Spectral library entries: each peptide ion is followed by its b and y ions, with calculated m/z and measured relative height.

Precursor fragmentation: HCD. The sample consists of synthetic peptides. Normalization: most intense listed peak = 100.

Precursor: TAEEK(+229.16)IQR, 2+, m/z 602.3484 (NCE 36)
173.092 30 b2
175.119 100 y1
302.135 12 b3
303.178 14 y2
387.263 60 y4^2
394.721 17 b5^2
416.262 7 y3
451.263 7 b6^2
451.785 61 y5^2
516.306 18 y6^2
551.825 25 y7^2
773.519 7 y4
788.435 36 b5
901.519 35 b6
1029.578 48 b7

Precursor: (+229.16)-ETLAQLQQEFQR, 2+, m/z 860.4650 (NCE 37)
175.119 69 y1
303.178 12 y2
359.213 90 b1
450.246 46 y3
460.260 76 b2
573.345 69 b3
579.289 12 y4
644.382 73 b4
707.347 15 y5
772.440 100 b5
835.406 19 y6
885.524 41 b6
948.490 23 y7
1013.583 24 b7
1076.548 22 y8
1141.641 8 b8
1147.585 37 y9
1260.670 19 y10
1270.684 10 b9
1361.717 31 y11
1417.752 2 b10
1545.811 10 b11

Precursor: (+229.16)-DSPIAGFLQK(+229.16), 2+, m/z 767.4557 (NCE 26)
345.197 99 b1
376.276 60 y1
432.229 100 b2
504.334 44 y2
529.282 4 b3
551.845 13 y8^2
595.361 10 y9^2
617.418 34 y3
642.366 48 b4
713.403 59 b5
764.487 18 y4
770.425 20 b6
821.508 70 y5
892.545 50 y6
917.493 27 b7
1005.629 6 y7
1030.577 28 b8
1102.682 72 y8
1158.636 28 b9
1189.714 61 y9

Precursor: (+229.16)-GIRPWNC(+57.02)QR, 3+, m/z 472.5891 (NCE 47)
175.119 71 y1
278.692 11 b3^2
287.192 100 b1
303.178 15 y2
327.218 9 b4^2
400.276 56 b2
420.258 2 b5^2
463.208 15 y3
477.280 5 b6^2
556.377 2 b3
577.251 26 y4
763.330 19 y5
860.383 24 y6

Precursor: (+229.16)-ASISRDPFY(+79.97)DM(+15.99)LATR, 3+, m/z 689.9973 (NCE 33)
175.119 10 y1
276.167 4 y2
301.207 3 b1
347.204 4 y3
372.732 9 b5^2
388.239 1 b2
430.245 100 b6^2
460.288 3 y4
501.323 3 b3
552.306 3 b8^2
588.355 2 b4
605.254 4 y9^2
607.323 7 y5
673.821 4 b9^2
722.350 2 y6
731.334 23 b10^2
804.852 4 b11^2
859.484 1 b6
861.394 3 b12^2
884.392 1 y14^2
896.913 2 b13^2
947.436 1 b14^2
965.380 1 y7
1209.501 9 y9

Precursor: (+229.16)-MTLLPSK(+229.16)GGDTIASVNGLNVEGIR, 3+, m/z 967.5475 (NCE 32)
175.119 23 y1
288.203 3 y2
345.224 29 y3
361.211 23 b1
462.258 19 b2
474.267 4 y4
573.336 6 y5
575.342 37 b3
615.388 15 b7^2
643.899 4 b8^2
672.410 7 b9^2
687.378 9 y6
688.427 57 b4
729.923 100 b10^2
780.447 25 b11^2
800.462 3 y7
836.989 30 b12^2
857.484 17 y8
872.511 34 b6
916.024 19 b14^2
965.558 13 b15^2
971.527 17 y9
1015.066 4 y18^2
1022.579 16 b16^2
1051.090 11 b17^2
1058.582 5 y19^2
1070.595 8 y10
1107.108 93 y20^2
1157.627 21 y11
1163.650 23 y21^2
1164.654 15 b19^2
1214.188 5 b20^2
1220.192 13 y22^2
1228.664 24 y12
1270.716 28 y23^2
1278.709 13 b21^2
1307.220 4 b22^2
1341.749 9 y13
1442.796 38 y14
1557.823 3 y15
1614.845 3 y16
1671.866 7 y17

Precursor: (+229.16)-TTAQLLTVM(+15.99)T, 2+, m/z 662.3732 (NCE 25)
267.101 100 y2
366.169 26 y3
467.217 16 y4
503.303 5 b3
580.301 4 y5
631.361 29 b4
744.445 40 b5
857.529 69 b6
958.577 53 b7
1057.646 36 b8

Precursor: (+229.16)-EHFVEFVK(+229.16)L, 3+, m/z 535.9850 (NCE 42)
132.102 2 y1
248.639 15 b2^2
322.174 23 b3^2
359.213 25 b1
371.708 5 b4^2
436.229 8 b5^2
489.360 32 y2
496.272 100 b2
588.428 16 y3
643.340 24 b3
735.497 12 y4
742.409 5 b4
864.539 9 y5
871.451 6 b5
963.608 1 y6